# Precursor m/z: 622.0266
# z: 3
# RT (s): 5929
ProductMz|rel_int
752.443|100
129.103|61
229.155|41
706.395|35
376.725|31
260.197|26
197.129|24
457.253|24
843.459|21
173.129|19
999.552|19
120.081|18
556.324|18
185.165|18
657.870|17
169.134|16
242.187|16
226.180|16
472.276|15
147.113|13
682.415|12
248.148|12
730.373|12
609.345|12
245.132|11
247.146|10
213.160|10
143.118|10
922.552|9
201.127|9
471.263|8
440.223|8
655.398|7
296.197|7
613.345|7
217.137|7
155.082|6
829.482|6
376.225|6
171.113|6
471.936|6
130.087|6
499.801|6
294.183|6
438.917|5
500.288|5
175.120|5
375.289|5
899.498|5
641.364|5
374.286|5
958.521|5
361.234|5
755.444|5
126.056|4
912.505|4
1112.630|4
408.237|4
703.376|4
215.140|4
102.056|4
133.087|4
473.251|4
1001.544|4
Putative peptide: GGVKETTGIVGLPVVPNAR, confident, 99%
PTMs: none | Precursor mass error: +0.1 ppm | Explained intensity: 33% | From protein: NADH dehydrogenase [ubiquinone] 1 alpha subcomplex subunit 5 (AXG93_2024s1100, A0A176VJ67) | Organism: Marchantia polymorpha | Termini: one end was not made by the enzyme | Residues the ladder does not order: G1-E5, T6-G8, P16-A18
Peak labels: 175.120 is y(1)+; 457.253 is y(4)+; 556.324 is y(5)+; 655.398 is y(6)+; 752.443 is y(7)+; 376.725 is y(7)++; 922.552 is y(9)+; 471.263 is b(5)+; 730.373 is b(8)+; 843.459 is b(9)+; 999.552 is b(11)+; 1112.630 is b(12)+; 440.223 is y(4)-NH3+; 296.197 is PVV internal; 102.056 is immonium E

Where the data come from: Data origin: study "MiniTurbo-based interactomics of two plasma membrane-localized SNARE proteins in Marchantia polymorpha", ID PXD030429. Species sampled: Marchantia polymorpha. Digestion was done with trypsin. The spectra come from Q Exactive, and fragmentation was by HCD.